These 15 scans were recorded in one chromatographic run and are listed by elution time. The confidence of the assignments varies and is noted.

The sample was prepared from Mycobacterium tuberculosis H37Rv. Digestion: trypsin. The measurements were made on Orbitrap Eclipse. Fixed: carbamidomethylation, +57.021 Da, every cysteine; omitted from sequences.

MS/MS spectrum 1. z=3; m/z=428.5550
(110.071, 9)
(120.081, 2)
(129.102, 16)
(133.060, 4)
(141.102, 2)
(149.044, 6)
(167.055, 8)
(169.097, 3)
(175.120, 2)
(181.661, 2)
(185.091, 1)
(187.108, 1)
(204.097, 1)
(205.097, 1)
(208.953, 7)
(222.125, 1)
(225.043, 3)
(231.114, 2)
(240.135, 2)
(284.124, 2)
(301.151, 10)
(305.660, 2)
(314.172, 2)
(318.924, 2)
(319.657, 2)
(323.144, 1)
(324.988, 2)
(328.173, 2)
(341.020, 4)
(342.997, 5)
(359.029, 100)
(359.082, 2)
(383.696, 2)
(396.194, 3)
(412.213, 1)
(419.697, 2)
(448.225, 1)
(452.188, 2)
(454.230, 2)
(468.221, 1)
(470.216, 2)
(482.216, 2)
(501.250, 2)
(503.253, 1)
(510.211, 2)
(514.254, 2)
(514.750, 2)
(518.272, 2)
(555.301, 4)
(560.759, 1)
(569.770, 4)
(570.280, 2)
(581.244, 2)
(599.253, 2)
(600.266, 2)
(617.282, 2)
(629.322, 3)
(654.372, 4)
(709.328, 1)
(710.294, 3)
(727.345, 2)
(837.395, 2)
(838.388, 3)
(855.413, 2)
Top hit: KQFGGHAEKPAN
Estimated confidence: 0.99
Also possible: nothing close
Error: +1.0 ppm
Identified fragments:
ion	m/z
y1 +N	133.060
y2 +A	204.097
y3 +P	301.151
y6 +AEK	629.322
y7 2+ +H	383.696
y8 2+ +G	412.213
y10 2+ +FG	514.254
b5	518.272
b6 2+ +H	328.173
b8 +AE	855.413
y3-NH3	284.124
y11-NH3 2+	569.770
b2-NH3	240.135
b2-H2O 2+	120.081
b4-H2O 2+	222.125
b5-NH3	501.250
b6-NH3 2+	319.657
b7-NH3	709.328
b8-H2O	837.395
b8-NH3	838.388
b8-NH3 2+	419.697
int GGHA	323.144
Imm-H	110.071

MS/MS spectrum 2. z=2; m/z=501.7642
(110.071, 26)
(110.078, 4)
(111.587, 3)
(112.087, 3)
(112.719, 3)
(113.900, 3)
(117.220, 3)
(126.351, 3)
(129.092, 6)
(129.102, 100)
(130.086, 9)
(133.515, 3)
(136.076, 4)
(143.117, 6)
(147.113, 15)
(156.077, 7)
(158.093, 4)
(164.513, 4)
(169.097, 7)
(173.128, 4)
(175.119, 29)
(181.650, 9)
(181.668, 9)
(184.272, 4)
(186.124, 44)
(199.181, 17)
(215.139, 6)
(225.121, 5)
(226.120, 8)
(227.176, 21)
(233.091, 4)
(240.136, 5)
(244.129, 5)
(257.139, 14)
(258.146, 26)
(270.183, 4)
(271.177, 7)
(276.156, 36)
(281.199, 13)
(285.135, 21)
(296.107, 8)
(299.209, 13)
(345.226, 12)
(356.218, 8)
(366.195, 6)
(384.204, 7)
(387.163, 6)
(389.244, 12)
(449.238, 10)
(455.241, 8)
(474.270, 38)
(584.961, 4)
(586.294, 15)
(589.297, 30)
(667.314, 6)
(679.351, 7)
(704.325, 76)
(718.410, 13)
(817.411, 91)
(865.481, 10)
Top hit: GKIDDEGLR
Estimated confidence: 0.99
Also possible: nothing close
Error: -0.3 ppm
Identified fragments:
ion	m/z
y1 +R	175.119
y3 +GL	345.226
y4 +E	474.270
y5 +D	589.297
y6 +D	704.325
y7 +I	817.411
b2 +GK	186.124
b3 +I	299.209
y1-NH3	158.093
y2-NH3	271.177
b2-NH3	169.097
b3-H2O	281.199
Imm-R-NH3	112.087
Likely interfering peptide: HFVAVSTNK (2+), giving y1 147.113, b2 285.135, b3 384.204, y4 449.238, b4 455.241, y7 718.410, y8 865.481

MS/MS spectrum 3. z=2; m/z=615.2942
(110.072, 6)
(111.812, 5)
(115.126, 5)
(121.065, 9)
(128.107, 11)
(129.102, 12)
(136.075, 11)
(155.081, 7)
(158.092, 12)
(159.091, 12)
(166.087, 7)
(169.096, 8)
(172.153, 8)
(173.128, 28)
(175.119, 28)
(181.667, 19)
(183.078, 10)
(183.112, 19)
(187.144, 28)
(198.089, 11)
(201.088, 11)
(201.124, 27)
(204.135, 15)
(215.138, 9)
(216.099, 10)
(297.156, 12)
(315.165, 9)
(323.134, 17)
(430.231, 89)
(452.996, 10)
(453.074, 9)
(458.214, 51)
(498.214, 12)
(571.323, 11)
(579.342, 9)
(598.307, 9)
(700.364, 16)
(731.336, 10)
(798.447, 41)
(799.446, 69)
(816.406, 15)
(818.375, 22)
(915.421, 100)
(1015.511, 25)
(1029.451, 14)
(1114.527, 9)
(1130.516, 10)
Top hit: VTNPSDWPEGK
Estimated confidence: 0.99
Also possible: nothing close
Error: +1.2 ppm
Identified fragments:
ion	m/z
y2 +GK	204.135
y4 +PE	430.231
y6 +DW	731.336
y7 +S	818.375
y8 +P	915.421
y8 2+	458.214
y10 +TN	1130.516
b2 +VT	201.124
b3 +N	315.165
y1-H2O	129.102
b2-H2O	183.112
b3-H2O	297.156
a2	173.128
int TN-H2O	198.089
int TN	216.099
Imm-W	159.091

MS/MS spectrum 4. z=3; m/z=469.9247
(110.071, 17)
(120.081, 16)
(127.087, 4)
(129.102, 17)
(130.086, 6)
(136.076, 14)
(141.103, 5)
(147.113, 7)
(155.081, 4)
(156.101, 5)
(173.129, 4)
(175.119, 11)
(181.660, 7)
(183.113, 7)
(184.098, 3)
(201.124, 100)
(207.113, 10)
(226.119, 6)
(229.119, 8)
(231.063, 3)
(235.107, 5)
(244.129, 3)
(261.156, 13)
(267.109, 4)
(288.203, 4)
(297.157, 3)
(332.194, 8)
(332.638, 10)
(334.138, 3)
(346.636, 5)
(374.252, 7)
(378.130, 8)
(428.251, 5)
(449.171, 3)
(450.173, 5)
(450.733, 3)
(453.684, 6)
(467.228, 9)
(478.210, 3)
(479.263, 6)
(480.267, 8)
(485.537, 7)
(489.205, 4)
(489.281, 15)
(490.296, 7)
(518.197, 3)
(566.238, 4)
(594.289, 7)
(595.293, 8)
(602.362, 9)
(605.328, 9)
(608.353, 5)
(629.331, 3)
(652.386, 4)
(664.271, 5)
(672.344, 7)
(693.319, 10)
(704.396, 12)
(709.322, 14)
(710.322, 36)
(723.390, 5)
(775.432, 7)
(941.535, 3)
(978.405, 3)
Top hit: SLHEPEIIDAKR
Estimated confidence: 0.99
Also possible: nothing close
Error: +0.3 ppm
Identified fragments:
ion	m/z
y1 +R	175.119
y3 +AK	374.252
y4 +D	489.281
y5 +I	602.362
y8 +PEI	941.535
b2 +SL	201.124
b4 +HE	467.228
b6 +PE	693.319
b2-H2O	183.113
a2	173.129
int IDAK	428.251
Imm-H	110.071

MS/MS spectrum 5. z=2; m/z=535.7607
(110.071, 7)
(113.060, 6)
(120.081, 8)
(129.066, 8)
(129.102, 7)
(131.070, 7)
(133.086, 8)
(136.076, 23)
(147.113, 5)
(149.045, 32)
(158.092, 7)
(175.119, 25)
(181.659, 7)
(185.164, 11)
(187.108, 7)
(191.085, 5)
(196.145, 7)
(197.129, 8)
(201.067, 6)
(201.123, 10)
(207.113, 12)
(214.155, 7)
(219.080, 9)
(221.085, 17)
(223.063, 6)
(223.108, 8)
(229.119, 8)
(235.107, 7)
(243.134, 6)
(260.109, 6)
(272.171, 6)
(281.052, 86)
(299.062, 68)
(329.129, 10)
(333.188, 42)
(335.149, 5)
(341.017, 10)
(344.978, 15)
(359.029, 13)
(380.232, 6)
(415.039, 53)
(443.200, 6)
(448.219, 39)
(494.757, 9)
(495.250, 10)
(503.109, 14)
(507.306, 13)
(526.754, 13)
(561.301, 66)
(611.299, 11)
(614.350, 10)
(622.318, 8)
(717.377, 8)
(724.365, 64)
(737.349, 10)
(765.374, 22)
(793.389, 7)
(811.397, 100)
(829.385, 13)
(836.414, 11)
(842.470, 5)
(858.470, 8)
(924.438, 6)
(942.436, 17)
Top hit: QIAM[Oxidation]YLCR
Estimated confidence: 0.90
Also possible: nothing close
Error: +1.8 ppm
Identified fragments:
ion	m/z
y1 +R	175.119
y2 +C	335.149
y4 +YL	611.299
y6 +AM[Oxidation]	829.385
y7 +I	942.436
y1-NH3	158.092
y6-CH4SO	765.374
b4-NH3	443.200
a2	214.155
p-H2O 2+	526.754
Imm-Y	136.076
Likely interfering peptide: GAMSYLDASR (2+), giving b2 129.066, b3 260.109, y3 333.188, y4 448.219, y5 561.301, y6 724.365, y7 811.397

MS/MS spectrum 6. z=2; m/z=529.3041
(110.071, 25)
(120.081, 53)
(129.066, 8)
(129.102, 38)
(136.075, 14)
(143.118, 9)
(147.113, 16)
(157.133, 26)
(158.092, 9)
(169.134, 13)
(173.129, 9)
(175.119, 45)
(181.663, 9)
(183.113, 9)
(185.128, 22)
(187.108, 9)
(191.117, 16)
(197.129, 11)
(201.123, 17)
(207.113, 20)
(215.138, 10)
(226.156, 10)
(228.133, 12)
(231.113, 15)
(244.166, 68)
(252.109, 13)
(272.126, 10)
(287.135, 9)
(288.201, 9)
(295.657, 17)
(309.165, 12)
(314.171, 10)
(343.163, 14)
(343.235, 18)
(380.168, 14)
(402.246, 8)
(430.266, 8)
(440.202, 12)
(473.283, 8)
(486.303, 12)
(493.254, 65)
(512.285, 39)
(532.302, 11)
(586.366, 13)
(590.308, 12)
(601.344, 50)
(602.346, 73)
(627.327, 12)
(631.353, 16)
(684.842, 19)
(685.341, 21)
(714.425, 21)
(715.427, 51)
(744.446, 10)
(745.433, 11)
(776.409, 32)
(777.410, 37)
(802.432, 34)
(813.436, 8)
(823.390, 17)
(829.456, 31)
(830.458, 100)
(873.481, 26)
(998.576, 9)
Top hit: LAELTAGLNR
Estimated confidence: 0.85
Also possible: none of these (prob. 0.15)
Error: +0.8 ppm
Identified fragments:
ion	m/z
y1 +R	175.119
y3 +LN	402.246
y6 +TAG	631.353
y7 +L	744.446
y8 +E	873.481
b2 +LA	185.128
b3 +E	314.171
y1-NH3	158.092
a2	157.133
Likely interfering peptide: NHQLPPVGDVTSPVK (3+), giving y1 147.113, b2 252.109, y3 343.235, b3 380.168, y4 430.266, b4 493.254, b5 590.308, y8 802.432

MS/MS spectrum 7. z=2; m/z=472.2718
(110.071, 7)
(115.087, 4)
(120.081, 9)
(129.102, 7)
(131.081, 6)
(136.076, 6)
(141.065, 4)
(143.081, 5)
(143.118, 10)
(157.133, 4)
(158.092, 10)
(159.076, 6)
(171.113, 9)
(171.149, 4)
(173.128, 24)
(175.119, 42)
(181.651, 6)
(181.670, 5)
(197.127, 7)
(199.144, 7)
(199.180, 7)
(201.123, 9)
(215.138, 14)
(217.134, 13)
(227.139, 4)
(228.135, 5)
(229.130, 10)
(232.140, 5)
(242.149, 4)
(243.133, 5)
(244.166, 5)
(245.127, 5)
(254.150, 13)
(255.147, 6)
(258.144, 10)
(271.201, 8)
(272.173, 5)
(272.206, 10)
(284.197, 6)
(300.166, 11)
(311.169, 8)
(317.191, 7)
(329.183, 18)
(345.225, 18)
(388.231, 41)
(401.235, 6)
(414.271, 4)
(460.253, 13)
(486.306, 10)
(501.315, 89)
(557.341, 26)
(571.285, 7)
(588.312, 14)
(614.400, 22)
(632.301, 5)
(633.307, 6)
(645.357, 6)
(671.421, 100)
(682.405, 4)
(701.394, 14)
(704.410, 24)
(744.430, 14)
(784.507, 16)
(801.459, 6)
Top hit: AAPFATLPR
Estimated confidence: 0.99
Also possible: nothing close
Error: +0.4 ppm
Identified fragments:
ion	m/z
y1 +R	175.119
y2 +P	272.173
y4 +TL	486.306
y5 +A	557.341
y6 +F	704.410
y7 +P	801.459
y7 2+	401.235
b2 +AA	143.081
y1-NH3	158.092
y2-NH3	255.147
a2	115.087
Imm-F	120.081
Likely interfering peptide: ASLGIIAAAR (2+), giving b2 159.076, y3 317.191, b4 329.183, y4 388.231, y5 501.315, y6 614.400, y7 671.421, y8 784.507

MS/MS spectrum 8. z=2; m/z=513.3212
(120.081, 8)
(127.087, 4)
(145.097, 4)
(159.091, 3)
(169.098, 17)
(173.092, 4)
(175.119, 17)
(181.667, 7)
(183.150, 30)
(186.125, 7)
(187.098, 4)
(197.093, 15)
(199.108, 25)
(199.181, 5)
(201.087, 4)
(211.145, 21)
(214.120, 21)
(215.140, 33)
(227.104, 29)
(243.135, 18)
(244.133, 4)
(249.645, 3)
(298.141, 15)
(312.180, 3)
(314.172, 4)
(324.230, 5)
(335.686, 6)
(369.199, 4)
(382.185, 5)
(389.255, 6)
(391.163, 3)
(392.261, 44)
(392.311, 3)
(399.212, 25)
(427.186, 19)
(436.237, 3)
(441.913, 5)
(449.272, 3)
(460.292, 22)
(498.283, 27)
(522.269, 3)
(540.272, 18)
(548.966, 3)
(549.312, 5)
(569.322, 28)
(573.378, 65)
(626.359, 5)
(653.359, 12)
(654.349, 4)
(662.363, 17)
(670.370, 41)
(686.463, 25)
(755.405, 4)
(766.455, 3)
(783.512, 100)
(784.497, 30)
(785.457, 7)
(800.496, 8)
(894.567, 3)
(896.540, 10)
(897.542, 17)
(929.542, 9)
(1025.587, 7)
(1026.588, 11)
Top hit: IEPLLATLR
Estimated confidence: 0.99
Also possible: nothing close
Error: -0.2 ppm
Identified fragments:
ion	m/z
y1 +R	175.119
y3 +TL	389.255
y4 +A	460.292
y5 +L	573.378
y6 +L	686.463
y7 +P	783.512
y7 2+	392.261
b2 +IE	243.135
a2	215.140
int PLL	324.230
Likely interfering peptide: VNPEAELLTAVSHR (3+), giving b2 214.120, y2 312.180, y3 399.212, y4 498.283, y5 569.322, y6 670.370, y8 896.540, y9 1025.587

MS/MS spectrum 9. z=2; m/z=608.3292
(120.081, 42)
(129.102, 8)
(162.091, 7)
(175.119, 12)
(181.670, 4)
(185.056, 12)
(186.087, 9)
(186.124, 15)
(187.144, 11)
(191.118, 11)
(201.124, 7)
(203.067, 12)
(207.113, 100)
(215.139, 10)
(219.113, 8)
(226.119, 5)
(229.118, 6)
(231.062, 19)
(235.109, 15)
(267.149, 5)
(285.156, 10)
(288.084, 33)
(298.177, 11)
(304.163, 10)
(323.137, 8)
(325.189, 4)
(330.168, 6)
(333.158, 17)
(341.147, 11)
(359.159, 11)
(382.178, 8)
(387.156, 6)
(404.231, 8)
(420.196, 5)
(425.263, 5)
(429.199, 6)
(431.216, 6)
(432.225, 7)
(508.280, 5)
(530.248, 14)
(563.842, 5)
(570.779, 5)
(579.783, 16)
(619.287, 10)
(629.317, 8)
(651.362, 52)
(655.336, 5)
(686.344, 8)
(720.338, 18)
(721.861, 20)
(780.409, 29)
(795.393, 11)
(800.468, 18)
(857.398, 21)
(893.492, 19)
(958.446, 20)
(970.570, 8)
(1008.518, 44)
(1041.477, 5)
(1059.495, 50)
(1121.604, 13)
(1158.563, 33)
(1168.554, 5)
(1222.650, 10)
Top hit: MNGLGDVLAVAR
Estimated confidence: 0.90
Also possible: nothing close
Error: -0.2 ppm
Identified fragments:
ion	m/z
y1 +R	175.119
y8	800.468
y10 +GL	970.570
Likely interfering peptide: DDGVLTTIDIEPEHLR (3+), giving b2 231.062, b3 288.084, y3 425.263, y5 651.362, y10 1222.650

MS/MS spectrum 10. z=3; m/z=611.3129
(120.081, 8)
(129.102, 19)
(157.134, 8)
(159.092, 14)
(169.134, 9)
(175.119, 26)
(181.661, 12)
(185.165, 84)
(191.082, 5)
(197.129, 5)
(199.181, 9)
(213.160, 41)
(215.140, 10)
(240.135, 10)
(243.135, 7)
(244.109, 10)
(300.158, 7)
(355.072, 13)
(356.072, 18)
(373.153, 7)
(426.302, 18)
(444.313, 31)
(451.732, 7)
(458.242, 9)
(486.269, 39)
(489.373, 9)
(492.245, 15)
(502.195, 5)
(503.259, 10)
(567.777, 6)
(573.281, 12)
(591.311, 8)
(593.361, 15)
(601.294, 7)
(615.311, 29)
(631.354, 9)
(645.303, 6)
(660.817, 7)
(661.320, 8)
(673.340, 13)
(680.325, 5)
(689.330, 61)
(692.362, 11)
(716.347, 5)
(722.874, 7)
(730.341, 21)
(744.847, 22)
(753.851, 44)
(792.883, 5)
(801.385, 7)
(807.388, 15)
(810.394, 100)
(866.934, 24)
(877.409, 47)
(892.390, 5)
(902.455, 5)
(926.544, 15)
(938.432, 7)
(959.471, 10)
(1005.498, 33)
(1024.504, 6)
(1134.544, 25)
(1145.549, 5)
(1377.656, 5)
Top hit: VLLEGWEKFDEPVDR
Estimated confidence: 0.99
Also possible: nothing close
Error: +0.9 ppm
Identified fragments:
ion	m/z
y1 +R	175.119
y4 +PVD	486.269
y5 +E	615.311
y6 +D	730.341
y7 +F	877.409
y8 +K	1005.498
y8 2+	503.259
y9 +E	1134.544
y9 2+	567.777
y10 2+ +W	660.817
y11 +G	1377.656
y11 2+	689.330
y12 2+ +E	753.851
y13 2+ +L	810.394
y14 2+ +L	866.934
b2 +VL	213.160
y11-H2O 2+	680.325
y12-H2O 2+	744.847
y13-H2O 2+	801.385
a2	185.165
int PV-CO	169.134
int PV	197.129
int LE-CO	215.140
int LE	243.135
int GW	244.109
int LEG	300.158
int EGW	373.153
int EGWE	502.195
Imm-F	120.081
Imm-W	159.092
y10 2+ isotope	661.320
Likely interfering peptide: LKVPLVSSAMDTVTESR (3+), giving y4 492.245, y5 591.311, y6 692.362, y7 807.388, y8 938.432

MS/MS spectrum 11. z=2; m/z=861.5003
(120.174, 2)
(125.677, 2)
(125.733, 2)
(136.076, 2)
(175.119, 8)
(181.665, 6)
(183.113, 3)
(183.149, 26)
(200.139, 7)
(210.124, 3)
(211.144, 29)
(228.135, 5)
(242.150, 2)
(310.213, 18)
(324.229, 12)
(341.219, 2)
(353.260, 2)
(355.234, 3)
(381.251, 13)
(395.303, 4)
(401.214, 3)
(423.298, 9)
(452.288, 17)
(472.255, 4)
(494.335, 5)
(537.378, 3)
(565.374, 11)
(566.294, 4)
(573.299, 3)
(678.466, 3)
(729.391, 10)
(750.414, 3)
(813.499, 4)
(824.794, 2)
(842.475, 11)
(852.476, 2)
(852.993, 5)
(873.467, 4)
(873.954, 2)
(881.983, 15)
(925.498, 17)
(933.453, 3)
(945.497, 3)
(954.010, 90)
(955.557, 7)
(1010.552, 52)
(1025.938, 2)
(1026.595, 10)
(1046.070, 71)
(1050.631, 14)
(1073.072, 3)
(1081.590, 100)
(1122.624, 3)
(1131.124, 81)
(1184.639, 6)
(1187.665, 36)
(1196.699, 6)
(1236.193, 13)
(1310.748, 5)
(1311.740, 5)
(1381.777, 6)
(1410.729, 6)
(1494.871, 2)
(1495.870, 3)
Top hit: QVIANGLAIIGVTAPER
Estimated confidence: 0.90
Also possible: nothing close
Error: +1.4 ppm
Identified fragments:
ion	m/z
y1 +R	175.119
y3 +PE	401.214
y4 +A	472.255
y5 +T	573.299
y7 +GV	729.391
y8 +I	842.475
y9 +I	955.557
y10 +A	1026.595
y12 +GL	1196.699
y13 +N	1310.748
y14 +A	1381.777
y15 +I	1494.871
b2 +QV	228.135
b3 +I	341.219
b11	1050.631
b2-H2O	210.124
b6-NH3	566.294
b8-NH3	750.414
a2	200.139
p-NH3 2+	852.993
y13 isotope	1311.740
y15 isotope	1495.870
Likely interfering peptide: IPIVAAIGSPVRPEGNAEQLNAVLR (3+), giving b2 211.144, b3 324.229, b4 423.298, b5 494.335, b6 565.374, y7 813.499, y11 1184.639, y13 1410.729

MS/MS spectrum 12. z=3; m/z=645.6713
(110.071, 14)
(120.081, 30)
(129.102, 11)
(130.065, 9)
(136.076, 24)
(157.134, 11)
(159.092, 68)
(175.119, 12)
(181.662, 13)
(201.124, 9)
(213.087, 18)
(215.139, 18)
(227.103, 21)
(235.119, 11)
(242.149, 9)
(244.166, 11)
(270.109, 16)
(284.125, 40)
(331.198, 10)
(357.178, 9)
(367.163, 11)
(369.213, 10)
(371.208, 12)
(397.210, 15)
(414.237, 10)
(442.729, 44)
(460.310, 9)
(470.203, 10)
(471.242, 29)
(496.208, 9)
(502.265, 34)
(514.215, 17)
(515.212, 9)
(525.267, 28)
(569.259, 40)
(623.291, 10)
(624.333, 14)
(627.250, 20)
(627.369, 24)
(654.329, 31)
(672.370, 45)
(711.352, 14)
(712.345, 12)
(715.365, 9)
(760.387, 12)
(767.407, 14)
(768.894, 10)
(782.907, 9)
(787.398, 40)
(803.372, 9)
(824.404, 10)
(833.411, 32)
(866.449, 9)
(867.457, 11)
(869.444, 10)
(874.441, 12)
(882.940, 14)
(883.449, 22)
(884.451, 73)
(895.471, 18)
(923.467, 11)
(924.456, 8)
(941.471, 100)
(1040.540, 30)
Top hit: LAWPADLQVGPDGLGNSPK
Estimated confidence: 0.99
Also possible: nothing close
Error: +1.2 ppm
Identified fragments:
ion	m/z
y2 +PK	244.166
y3 +S	331.198
y5 +GN	502.265
y7 +GL	672.370
y8 +D	787.398
y9 +P	884.451
y9 2+	442.729
y10 +G	941.471
y10 2+	471.242
y11 +V	1040.540
y16 2+	782.907
b3 +LAW	371.208
b6 +PAD	654.329
b7 +L	767.407
b8 +Q	895.471
y1-H2O	129.102
y10-H2O	923.467
a2	157.134
int PD	213.087
int LQ	242.149
int GPD	270.109
int PAD	284.125
int DLQ	357.178
int PADL	397.210
int WPAD	470.203
int PADLQ	525.267
Imm-W	159.092

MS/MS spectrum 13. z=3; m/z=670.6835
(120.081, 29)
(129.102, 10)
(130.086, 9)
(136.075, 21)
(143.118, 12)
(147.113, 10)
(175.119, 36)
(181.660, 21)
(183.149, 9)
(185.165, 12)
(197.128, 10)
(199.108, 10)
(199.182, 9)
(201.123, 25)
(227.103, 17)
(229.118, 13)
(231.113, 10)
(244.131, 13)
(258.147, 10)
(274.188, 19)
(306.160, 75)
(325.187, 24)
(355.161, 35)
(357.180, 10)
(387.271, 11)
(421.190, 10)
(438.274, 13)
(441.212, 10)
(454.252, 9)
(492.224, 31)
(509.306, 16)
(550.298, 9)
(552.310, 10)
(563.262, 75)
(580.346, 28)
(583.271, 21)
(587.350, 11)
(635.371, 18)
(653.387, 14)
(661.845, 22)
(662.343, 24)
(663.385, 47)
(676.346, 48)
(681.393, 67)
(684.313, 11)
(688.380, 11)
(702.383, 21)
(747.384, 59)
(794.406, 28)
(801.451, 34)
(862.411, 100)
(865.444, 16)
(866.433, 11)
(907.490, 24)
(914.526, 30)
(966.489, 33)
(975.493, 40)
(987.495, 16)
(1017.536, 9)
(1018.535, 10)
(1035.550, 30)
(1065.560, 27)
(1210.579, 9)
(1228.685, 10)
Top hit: LPQVAATPEQIDALAADMR
Estimated confidence: 0.98
Also possible: nothing close
Error: +1.7 ppm
Identified fragments:
ion	m/z
y1 +R	175.119
y2 +M	306.160
y3 +D	421.190
y4 +A	492.224
y5 +A	563.262
y6 +L	676.346
y7 +A	747.384
y8 +D	862.411
y9 +I	975.493
b4	438.274
b5 +A	509.306
b6 +A	580.346
b7 +T	681.393
b9 +PE	907.490
b10 +Q	1035.550
b7-H2O	663.385
b10-H2O	1017.536
a2	183.149
int TP	199.108
int ID-CO	201.123
int PE	227.103
int ID	229.118
int AAT	244.131
int PQV	325.187
int PEQ	355.161
int QID	357.180
int PEQID	583.271
b10-H2O isotope	1018.535

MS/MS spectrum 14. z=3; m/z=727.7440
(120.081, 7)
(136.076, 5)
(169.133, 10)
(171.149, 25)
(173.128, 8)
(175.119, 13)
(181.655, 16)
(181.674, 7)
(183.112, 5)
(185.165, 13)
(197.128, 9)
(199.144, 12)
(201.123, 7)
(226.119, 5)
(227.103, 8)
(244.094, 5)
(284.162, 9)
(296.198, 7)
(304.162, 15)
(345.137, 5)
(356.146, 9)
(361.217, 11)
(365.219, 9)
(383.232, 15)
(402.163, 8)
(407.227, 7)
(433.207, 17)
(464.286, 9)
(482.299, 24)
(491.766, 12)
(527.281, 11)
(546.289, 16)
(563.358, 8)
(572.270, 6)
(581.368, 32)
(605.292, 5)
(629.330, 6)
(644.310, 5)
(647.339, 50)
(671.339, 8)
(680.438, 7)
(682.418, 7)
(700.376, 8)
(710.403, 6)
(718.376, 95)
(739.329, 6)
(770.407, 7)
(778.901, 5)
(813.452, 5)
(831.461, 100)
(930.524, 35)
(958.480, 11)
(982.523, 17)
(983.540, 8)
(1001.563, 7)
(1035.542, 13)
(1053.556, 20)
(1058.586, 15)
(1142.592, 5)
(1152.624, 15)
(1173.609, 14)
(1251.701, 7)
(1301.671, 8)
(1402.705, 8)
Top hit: VVPVSVVVTGADGAVIATLEER
Estimated confidence: 0.98
Also possible: nothing close
Error: +2.3 ppm
Identified fragments:
ion	m/z
y1 +R	175.119
y2 +E	304.162
y3 +E	433.207
y4 +L	546.289
y5 +T	647.339
y6 +A	718.376
y7 +I	831.461
y8 +V	930.524
y9 +A	1001.563
y10 +G	1058.586
y11 +D	1173.609
y13 +GA	1301.671
y14 +T	1402.705
b2 +VV	199.144
b3 +P	296.198
b5 +VS	482.299
b6 +V	581.368
b7 +V	680.438
b14	1251.701
y5-H2O	629.330
y7-H2O	813.452
y7-H2O 2+	407.227
y9-H2O	983.540
b5-H2O	464.286
b6-H2O	563.358
a2	171.149
int VP-CO	169.133
int VT-CO	173.128
int VT-H2O	183.112
int VP	197.128
int VT	201.123
int GAD	244.094
int PVS	284.162
int VPVS	383.232

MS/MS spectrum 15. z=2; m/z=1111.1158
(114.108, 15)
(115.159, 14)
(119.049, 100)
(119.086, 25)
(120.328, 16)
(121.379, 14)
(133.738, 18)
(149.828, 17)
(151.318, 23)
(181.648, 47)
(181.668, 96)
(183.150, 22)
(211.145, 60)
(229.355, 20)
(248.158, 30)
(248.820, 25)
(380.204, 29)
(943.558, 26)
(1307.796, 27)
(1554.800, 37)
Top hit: LPVPLFPGFDTLGTLEYITK
Estimated confidence: 0.60
Also possible: none of these (prob. 0.40)
Identified fragments:
ion	m/z
y2 +TK	248.158
y14	1554.800
b2 +LP	211.145
a2	183.150